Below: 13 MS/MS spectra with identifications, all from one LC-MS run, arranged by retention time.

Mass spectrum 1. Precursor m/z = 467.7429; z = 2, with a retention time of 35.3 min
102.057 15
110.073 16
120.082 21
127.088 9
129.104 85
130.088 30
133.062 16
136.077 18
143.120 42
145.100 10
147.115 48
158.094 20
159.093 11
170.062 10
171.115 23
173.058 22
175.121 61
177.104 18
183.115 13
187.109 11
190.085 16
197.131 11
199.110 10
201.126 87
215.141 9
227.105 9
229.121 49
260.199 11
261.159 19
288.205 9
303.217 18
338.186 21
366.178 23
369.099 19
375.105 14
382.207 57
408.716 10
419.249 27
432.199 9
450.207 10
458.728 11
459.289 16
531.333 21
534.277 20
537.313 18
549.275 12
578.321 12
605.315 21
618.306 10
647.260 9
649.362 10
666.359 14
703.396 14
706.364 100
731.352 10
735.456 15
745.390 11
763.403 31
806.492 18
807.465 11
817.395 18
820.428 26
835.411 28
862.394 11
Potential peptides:
  VETADMIR | 0.99
Modified residues: none; Formula: C38H67N11O14S; Monoisotopic mass: 933.4590 Da; Share of listed intensity explained: 32%; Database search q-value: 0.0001; Stretches of unproven order: none
Peaks accounted for: 102.057 [imm E]; 158.094 [y1-NH3+]; 175.121 [y1+]; 201.126 [a2+]; 229.121 [b2+]; 288.205 [y2+]; 419.249 [y3+]; 534.277 [y4+]; 605.315 [y5+]; 706.364 [y6+]; 817.395 [y7-H2O+]; 835.411 [y7+]

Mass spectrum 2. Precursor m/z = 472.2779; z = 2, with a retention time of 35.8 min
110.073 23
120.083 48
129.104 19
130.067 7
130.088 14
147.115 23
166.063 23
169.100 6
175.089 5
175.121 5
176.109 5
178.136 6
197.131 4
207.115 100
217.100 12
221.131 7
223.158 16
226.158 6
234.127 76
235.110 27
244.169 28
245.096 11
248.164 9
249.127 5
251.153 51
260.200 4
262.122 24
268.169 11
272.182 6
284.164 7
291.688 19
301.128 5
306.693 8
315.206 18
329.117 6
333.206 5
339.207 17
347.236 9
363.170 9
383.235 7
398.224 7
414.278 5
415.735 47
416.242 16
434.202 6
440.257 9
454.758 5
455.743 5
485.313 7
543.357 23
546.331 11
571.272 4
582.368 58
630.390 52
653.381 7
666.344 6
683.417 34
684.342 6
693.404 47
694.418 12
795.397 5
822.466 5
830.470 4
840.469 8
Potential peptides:
  LHFANTLK | 0.99
Modified residues: none; Formula: C44H70N12O11; Monoisotopic mass: 942.5287 Da; Share of listed intensity explained: 30%; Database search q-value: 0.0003; Stretches of unproven order: A4-T6
Peaks accounted for: 110.073 [imm H]; 120.083 [imm F]; 129.104 [y1-H2O+]; 130.088 [y1-NH3+]; 147.115 [y1+]; 223.158 [a2+]; 251.153 [b2+]; 260.200 [y2+]; 398.224 [b3+]; 415.735 [y7++]; 546.331 [y5+]; 666.344 [b6-H2O+]; 693.404 [y6+]; 830.470 [y7+]
Probably co-isolated: NFTPAVAPK [z=2] - 244.169 [y2+]; 262.122 [b2+]; 315.206 [y3+]; 363.170 [b3+]; 414.278 [y4+]; 485.313 [y5+]; 582.368 [y6+]; 683.417 [y7+]

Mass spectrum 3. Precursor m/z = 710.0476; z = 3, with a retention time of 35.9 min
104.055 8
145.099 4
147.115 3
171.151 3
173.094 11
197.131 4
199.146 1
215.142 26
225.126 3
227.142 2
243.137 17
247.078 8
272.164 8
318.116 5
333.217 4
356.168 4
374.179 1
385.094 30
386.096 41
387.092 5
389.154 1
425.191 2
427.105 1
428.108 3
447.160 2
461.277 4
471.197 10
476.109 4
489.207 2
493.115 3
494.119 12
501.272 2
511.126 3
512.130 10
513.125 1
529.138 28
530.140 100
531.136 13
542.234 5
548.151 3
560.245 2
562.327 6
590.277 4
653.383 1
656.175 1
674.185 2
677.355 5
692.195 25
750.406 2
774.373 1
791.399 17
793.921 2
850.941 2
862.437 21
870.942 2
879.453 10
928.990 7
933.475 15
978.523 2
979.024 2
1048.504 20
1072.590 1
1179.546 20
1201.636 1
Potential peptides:
  TAVVGNSGQIESQSLRPEQK | 0.90
Modified residues: none; Formula: C88H150N28O33; Monoisotopic mass: 2127.0920 Da; Share of listed intensity explained: 10%; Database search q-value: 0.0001; Stretches of unproven order: T1-A2, G8-I10, S12-R16, P17-Q19
Peaks accounted for: 145.099 [a2+]; 147.115 [y1+]; 173.094 [b2+]; 272.164 [b3+]; 501.272 [y4+]; 750.406 [y13++]; 793.921 [y14++]; 850.941 [y15++]; 870.942 [y16-NH3++]; 879.453 [y16++]; 928.990 [y17++]; 978.523 [y18++]; 979.024 [y18++ iso1]; 1072.590 [y9+]; 1201.636 [y10+]

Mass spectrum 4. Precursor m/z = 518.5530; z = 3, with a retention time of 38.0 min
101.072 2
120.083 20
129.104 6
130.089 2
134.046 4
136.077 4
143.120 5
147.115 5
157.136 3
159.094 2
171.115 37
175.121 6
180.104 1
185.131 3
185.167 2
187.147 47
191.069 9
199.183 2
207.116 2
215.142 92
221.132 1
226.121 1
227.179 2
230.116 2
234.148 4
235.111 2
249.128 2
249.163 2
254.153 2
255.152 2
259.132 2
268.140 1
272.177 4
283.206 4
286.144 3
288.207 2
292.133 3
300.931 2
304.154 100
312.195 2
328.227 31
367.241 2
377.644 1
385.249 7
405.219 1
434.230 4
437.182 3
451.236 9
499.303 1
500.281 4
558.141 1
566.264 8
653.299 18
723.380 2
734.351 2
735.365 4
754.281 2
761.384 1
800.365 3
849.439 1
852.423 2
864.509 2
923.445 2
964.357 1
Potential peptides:
  M(+15.99)M(+15.99)DKDTFSDFER | 0.90
Modified residues: oxidation on M1 and oxidation on M2; Formula: C64H96N16O25S2; Monoisotopic mass: 1552.6174 Da; Share of listed intensity explained: 13%; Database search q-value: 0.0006; Stretches of unproven order: M1-T6, F10-E11
Peaks accounted for: 120.083 [imm F]; 175.121 [y1+]; 226.121 [y3++]; 377.644 [b6++]; 451.236 [y3+]; 566.264 [y4+]; 653.299 [y5+]; 754.281 [b6+]; 800.365 [y6+]

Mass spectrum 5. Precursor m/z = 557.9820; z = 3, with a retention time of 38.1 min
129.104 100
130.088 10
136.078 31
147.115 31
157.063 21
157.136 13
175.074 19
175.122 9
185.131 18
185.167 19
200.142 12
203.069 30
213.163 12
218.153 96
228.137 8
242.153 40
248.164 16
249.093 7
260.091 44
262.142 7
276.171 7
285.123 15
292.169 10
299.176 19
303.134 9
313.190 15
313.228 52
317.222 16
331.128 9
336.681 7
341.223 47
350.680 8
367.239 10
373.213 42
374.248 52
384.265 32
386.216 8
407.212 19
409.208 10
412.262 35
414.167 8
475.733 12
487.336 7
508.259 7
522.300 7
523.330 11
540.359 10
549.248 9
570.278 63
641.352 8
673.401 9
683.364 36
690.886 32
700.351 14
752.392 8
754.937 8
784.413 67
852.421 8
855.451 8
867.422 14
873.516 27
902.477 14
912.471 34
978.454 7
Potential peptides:
  YKVGDHVSINPTITK | 0.90
Modified residues: none; Formula: C75H122N20O23; Monoisotopic mass: 1670.8992 Da; Share of listed intensity explained: 22%; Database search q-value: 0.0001; Stretches of unproven order: G4-H6, S8-I9, N10-I13
Peaks accounted for: 129.104 [y1-H2O+]; 130.088 [y1-NH3+]; 136.078 [imm Y]; 147.115 [y1+]; 248.164 [y2+]; 292.169 [b2+]; 350.680 [b6++]; 641.352 [y12++]; 673.401 [y6+]; 690.886 [y13++]; 700.351 [b6+]; 754.937 [y14++]; 873.516 [y8+]
Probably co-isolated: SDGATLYMTR [z=2] - 175.122 [y1+]; 203.069 [b2+]; 260.091 [b3+]; 276.171 [y2+]; 331.128 [b4+]; 407.212 [y3+]; 570.278 [y4+]; 683.364 [y5+]; 784.413 [y6+]; 855.451 [y7+]; 912.471 [y8+]

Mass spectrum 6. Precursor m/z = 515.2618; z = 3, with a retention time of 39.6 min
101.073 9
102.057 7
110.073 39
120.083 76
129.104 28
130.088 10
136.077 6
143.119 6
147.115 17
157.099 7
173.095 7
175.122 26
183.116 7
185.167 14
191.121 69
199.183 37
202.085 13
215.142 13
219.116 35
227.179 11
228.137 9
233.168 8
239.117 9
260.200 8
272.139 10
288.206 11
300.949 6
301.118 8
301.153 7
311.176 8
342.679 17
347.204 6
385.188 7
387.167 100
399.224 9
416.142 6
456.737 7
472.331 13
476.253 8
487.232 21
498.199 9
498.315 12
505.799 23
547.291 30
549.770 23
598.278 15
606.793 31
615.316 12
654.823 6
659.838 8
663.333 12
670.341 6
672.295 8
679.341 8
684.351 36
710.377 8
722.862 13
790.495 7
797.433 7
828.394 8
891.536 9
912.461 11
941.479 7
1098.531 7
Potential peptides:
  AFLNGEDIHAETAR | 0.99
Modified residues: none; Formula: C66H102N20O23; Monoisotopic mass: 1542.7427 Da; Share of listed intensity explained: 48%; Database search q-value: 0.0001; Stretches of unproven order: A1-F2, G5-E6, E11-A13
Peaks accounted for: 102.057 [imm E]; 110.073 [imm H]; 120.083 [imm F]; 173.095 [int TA]; 175.122 [y1+]; 191.121 [a2+]; 219.116 [b2+]; 228.137 [int LN]; 301.118 [int NGE]; 342.679 [y6++]; 399.224 [y7++]; 456.737 [y8++]; 476.253 [y4+]; 547.291 [y5+]; 549.770 [y10++]; 598.278 [y11-NH3++]; 606.793 [y11++]; 654.823 [y12-NH3++]; 663.333 [y12++]; 684.351 [y6+]; 797.433 [y7+]; 912.461 [y8+]; 1098.531 [y10+]

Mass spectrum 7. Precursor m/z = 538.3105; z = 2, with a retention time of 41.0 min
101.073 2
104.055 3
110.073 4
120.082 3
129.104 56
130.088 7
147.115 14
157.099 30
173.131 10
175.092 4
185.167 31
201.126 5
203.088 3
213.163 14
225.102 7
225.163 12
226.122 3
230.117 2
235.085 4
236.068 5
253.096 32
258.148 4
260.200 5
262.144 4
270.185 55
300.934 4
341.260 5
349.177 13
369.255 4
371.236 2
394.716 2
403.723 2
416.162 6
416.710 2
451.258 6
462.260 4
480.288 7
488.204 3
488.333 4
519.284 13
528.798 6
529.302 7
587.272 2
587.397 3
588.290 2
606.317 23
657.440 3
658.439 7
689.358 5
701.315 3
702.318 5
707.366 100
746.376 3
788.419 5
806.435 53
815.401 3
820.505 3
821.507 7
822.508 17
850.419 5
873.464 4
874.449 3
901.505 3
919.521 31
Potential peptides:
  GVLVTSGLSDK | 0.99
Modified residues: none; Formula: C46H82N12O17; Monoisotopic mass: 1074.5921 Da; Share of listed intensity explained: 73%; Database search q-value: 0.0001; Stretches of unproven order: G1-V2
Peaks accounted for: 129.104 [a2+]; 130.088 [y1-NH3+]; 147.115 [y1+]; 157.099 [b2+]; 173.131 [int VT-CO]; 185.167 [int VL-CO]; 201.126 [int VT]; 213.163 [int VL]; 258.148 [int SGL]; 262.144 [y2+]; 270.185 [b3+]; 341.260 [a4+]; 349.177 [y3+]; 369.255 [b4+]; 394.716 [y8-H2O++]; 403.723 [y8++]; 451.258 [y9-H2O++]; 462.260 [y4+]; 519.284 [y5+]; 529.302 [p-H2O++]; 606.317 [y6+]; 689.358 [y7-H2O+]; 707.366 [y7+]; 788.419 [y8-H2O+]; 806.435 [y8+]; 901.505 [y9-H2O+]; 919.521 [y9+]

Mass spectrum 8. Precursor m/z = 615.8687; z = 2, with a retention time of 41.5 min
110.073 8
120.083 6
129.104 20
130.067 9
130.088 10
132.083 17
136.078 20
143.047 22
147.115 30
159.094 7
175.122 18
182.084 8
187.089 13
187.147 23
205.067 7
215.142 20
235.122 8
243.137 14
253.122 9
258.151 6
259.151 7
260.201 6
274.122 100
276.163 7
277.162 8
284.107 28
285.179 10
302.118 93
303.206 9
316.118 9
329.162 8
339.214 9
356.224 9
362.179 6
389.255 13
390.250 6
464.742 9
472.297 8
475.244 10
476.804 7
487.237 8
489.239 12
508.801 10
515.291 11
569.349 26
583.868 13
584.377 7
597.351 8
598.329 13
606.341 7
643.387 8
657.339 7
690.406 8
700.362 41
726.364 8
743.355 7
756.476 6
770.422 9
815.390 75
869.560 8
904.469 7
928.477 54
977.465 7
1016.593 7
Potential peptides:
  TLM(+15.99)LIKPDGVK | 0.90
Modified residues: oxidation on M3; Formula: C55H99N13O16S; Monoisotopic mass: 1229.7053 Da; Share of listed intensity explained: 19%; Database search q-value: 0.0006; Stretches of unproven order: T1-L2, P7-D8, G9-V10
Peaks accounted for: 129.104 [y1-H2O+]; 130.088 [y1-NH3+]; 147.115 [y1+]; 187.147 [a2+]; 215.142 [b2+]; 258.151 [y5++]; 303.206 [y3+]; 362.179 [b3+]; 476.804 [y9-CH4SO++]; 508.801 [y9++]; 515.291 [y5+]; 583.868 [p-CH4SO++]; 643.387 [y6+]; 756.476 [y7+]; 869.560 [y8+]; 1016.593 [y9+]

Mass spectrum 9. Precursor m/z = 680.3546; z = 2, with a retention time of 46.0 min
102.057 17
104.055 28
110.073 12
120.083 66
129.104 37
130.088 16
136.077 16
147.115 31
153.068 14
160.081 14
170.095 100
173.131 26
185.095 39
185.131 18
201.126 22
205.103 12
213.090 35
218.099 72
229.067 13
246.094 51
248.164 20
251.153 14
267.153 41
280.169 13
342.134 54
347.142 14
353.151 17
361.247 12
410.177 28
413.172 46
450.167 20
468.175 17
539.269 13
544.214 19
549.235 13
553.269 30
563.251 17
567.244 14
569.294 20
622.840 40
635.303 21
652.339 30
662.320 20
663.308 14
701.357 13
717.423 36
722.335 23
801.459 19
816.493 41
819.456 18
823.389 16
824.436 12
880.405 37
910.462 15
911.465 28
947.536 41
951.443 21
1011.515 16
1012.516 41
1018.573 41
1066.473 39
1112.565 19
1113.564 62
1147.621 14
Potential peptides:
  DPEAMVAEELKK | 0.99
Modified residues: none; Formula: C58H98N14O21S; Monoisotopic mass: 1358.6752 Da; Share of listed intensity explained: 31%; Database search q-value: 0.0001; Stretches of unproven order: A7-K11
Peaks accounted for: 102.057 [imm E]; 104.055 [imm M]; 129.104 [y1-H2O+]; 130.088 [y1-NH3+]; 147.115 [y1+]; 185.095 [a2+]; 213.090 [b2+]; 342.134 [b3+]; 413.172 [b4+]; 544.214 [b5+]; 622.840 [y11++]; 717.423 [y6+]; 816.493 [y7+]; 947.536 [y8+]; 1018.573 [y9+]; 1147.621 [y10+]
Probably co-isolated: NMTTSDFAEITK [z=2] - 246.094 [b2+]; 248.164 [y2+]; 347.142 [b3+]; 361.247 [y3+]; 910.462 [y8+]; 1011.515 [y9+]; 1112.565 [y10+]

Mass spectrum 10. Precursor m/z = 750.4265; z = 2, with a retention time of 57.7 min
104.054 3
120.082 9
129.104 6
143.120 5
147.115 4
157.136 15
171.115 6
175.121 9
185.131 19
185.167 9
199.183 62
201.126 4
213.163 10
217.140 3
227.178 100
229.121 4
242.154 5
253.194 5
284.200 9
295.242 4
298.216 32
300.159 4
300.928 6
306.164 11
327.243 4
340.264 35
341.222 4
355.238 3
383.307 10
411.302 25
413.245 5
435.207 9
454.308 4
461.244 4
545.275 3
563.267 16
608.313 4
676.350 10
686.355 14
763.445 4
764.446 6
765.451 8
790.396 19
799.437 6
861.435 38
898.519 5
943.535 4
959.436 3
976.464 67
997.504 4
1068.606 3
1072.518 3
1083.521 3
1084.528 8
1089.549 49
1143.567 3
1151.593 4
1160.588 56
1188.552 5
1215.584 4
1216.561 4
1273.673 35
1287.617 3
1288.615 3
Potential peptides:
  ILLALDANLQEMR | 0.99
Modified residues: none; Formula: C65H114N18O20S; Monoisotopic mass: 1498.8177 Da; Share of listed intensity explained: 78%; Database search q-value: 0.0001; Stretches of unproven order: none
Peaks accounted for: 104.054 [imm M]; 157.136 [int LA-CO]; 175.121 [y1+]; 185.131 [int LA]; 199.183 [a2+]; 201.126 [int LD-CO]; 227.178 [b2+]; 229.121 [int LD]; 242.154 [int LQ]; 298.216 [int LLA]; 300.159 [int ALD]; 306.164 [y2+]; 340.264 [b3+]; 383.307 [a4+]; 411.302 [b4+]; 413.245 [int LALD]; 435.207 [y3+]; 545.275 [y9++]; 563.267 [y4+]; 676.350 [y5+]; 790.396 [y6+]; 861.435 [y7+]; 959.436 [y8-NH3+]; 976.464 [y8+]; 1072.518 [y9-NH3+]; 1089.549 [y9+]; 1143.567 [y10-NH3+]; 1160.588 [y10+]; 1273.673 [y11+]

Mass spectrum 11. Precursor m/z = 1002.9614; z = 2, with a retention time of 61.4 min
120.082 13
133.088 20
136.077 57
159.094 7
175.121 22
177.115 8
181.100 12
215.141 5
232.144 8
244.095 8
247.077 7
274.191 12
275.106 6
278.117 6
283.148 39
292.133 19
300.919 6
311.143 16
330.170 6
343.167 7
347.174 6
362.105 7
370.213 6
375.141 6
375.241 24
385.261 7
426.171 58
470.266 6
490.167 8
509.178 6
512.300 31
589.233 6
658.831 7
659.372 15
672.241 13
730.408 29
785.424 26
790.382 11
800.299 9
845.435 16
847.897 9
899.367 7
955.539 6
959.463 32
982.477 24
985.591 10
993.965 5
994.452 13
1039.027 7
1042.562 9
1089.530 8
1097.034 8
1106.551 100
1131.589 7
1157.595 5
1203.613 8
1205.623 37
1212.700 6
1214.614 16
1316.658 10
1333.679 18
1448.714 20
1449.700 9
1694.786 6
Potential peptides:
  YFDMDQVFNDAFHTVR | 0.99
Modified residues: none; Formula: C91H125N23O27S; Monoisotopic mass: 2003.8836 Da; Share of listed intensity explained: 68%; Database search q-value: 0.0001; Stretches of unproven order: Y1-F2, F8-N9
Peaks accounted for: 120.082 [imm F]; 136.077 [imm Y]; 175.121 [y1+]; 244.095 [int DQ]; 247.077 [int DM]; 274.191 [y2+]; 283.148 [a2+]; 311.143 [b2+]; 343.167 [int DQV]; 362.105 [int DMD]; 375.141 [int MDQ]; 375.241 [y3+]; 426.171 [b3+]; 490.167 [int DMDQ]; 509.178 [int FDMD]; 512.300 [y4+]; 658.831 [y11-NH3++]; 659.372 [y5+]; 672.241 [b5+]; 730.408 [y6+]; 790.382 [y13++]; 800.299 [b6+]; 845.435 [y7+]; 847.897 [y14++]; 899.367 [b7+]; 993.965 [p-H2O++]; 994.452 [p-NH3++]; 1089.530 [y9-NH3+]; 1106.551 [y9+]; 1205.623 [y10+]; 1316.658 [y11-NH3+]; 1333.679 [y11+]; 1448.714 [y12+]; 1694.786 [y14+]

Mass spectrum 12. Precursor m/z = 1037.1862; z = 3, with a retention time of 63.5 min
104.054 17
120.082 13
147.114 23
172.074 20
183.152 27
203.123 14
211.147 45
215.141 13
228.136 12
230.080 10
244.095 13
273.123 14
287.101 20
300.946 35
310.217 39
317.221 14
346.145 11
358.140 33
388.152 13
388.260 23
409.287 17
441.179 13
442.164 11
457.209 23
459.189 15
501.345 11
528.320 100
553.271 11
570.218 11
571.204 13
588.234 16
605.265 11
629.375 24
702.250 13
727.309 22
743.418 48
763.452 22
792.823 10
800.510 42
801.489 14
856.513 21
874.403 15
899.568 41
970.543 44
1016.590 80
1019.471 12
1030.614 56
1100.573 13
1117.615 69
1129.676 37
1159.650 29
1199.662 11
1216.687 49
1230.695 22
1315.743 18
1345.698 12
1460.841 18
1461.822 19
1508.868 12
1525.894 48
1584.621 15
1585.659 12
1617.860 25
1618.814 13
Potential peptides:
  VMDSTASSLSMDNNMPLVVFNLNTPGNLK | 0.90
Modified residues: none; Formula: C132H217N35O45S3; Monoisotopic mass: 3108.4930 Da; Share of listed intensity explained: 41%; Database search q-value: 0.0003; Stretches of unproven order: V1-D3, S4-A6, S7-M15, P16-L17, P25-L28
Peaks accounted for: 104.054 [imm M]; 120.082 [imm F]; 147.114 [y1+]; 203.123 [a2+]; 310.217 [int PLV]; 346.145 [b3+]; 409.287 [int PLVV]; 528.320 [y5+]; 605.265 [b6+]; 629.375 [y6+]; 743.418 [y7+]; 763.452 [y14++]; 856.513 [y8+]; 874.403 [b9-H2O+]; 970.543 [y9+]; 1100.573 [y10-NH3+]; 1117.615 [y10+]; 1199.662 [y11-NH3+]; 1216.687 [y11+]; 1315.743 [y12+]; 1508.868 [y14-NH3+]; 1525.894 [y14+]

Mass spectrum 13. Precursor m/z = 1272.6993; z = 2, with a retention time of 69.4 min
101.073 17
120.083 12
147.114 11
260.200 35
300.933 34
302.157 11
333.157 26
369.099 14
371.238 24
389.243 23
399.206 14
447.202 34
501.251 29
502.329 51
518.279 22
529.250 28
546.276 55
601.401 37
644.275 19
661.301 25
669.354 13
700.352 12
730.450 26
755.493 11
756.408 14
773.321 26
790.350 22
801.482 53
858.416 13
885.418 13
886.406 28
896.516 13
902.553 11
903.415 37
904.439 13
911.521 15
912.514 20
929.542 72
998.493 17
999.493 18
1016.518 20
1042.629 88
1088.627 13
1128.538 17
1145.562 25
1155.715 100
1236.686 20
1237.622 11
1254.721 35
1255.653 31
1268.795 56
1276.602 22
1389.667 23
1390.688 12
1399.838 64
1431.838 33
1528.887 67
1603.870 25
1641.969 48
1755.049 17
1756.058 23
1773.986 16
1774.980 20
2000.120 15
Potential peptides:
  FGQNVDELLEMILLQAEVLELK | 0.98
Modified residues: none; Formula: C115H190N26O36S; Monoisotopic mass: 2543.3557 Da; Share of listed intensity explained: 72%; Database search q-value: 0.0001; Stretches of unproven order: F1-Q3
Peaks accounted for: 101.073 [imm Q]; 120.083 [imm F]; 147.114 [y1+]; 260.200 [y2+]; 333.157 [b3+]; 371.238 [y3-H2O+]; 389.243 [y3+]; 399.206 [int GQNV]; 447.202 [b4+]; 502.329 [y4+]; 518.279 [a5+]; 529.250 [b5-NH3+]; 546.276 [b5+]; 601.401 [y5+]; 644.275 [b6-NH3+]; 661.301 [b6+]; 730.450 [y6+]; 773.321 [b7-NH3+]; 790.350 [b7+]; 801.482 [y7+]; 885.418 [b8-H2O+]; 886.406 [b8-NH3+]; 911.521 [y8-H2O+]; 912.514 [y8-NH3+]; 929.542 [y8+]; 999.493 [b9-NH3+]; 1016.518 [b9+]; 1042.629 [y9+]; 1128.538 [b10-NH3+]; 1145.562 [b10+]; 1155.715 [y10+]; 1268.795 [y11+]; 1276.602 [b11+]; 1399.838 [y12+]; 1528.887 [y13+]; 1641.969 [y14+]; 1755.049 [y15+]; 1756.058 [y15+ iso1]

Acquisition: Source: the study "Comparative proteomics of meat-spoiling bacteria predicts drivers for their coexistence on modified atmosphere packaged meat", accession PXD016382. The sample: material: bacterial cells; medium: meat simulation medium; time: exponential growth phase. The proteins underwent trypsin digestion. Spectra from Q Exactive HF-X, fragmentation method HCD.